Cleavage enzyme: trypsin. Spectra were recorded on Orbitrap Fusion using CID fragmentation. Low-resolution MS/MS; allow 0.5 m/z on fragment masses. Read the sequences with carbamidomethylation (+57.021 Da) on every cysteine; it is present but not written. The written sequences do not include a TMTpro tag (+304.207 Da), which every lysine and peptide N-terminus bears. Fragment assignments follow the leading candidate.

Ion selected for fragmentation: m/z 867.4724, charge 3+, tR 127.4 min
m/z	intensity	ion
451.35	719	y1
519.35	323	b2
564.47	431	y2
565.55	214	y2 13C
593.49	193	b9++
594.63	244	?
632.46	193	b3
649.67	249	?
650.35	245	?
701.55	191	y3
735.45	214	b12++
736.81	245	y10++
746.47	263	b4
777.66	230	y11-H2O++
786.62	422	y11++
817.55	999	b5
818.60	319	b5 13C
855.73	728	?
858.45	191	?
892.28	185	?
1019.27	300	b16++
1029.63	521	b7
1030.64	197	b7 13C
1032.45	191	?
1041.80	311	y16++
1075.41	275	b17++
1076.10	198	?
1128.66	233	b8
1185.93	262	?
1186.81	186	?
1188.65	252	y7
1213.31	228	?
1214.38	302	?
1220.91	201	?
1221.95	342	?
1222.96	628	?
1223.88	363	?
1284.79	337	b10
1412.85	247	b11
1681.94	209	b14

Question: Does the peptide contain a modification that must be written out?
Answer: Yes. Mods: dioxidation on W15.

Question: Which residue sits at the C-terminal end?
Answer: Lysine, K.

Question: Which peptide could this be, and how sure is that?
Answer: VDINAPDVGVQGPDW(+31.99)HLK
Chance of being right: 90%
Could also be: none found

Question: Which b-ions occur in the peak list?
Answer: b2, b3, b4, b5, b7, b8, b9, b10, b11, b12, b14, b16 and b17.

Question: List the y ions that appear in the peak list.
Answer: y1, y2, y3, y7, y10, y11 and y16.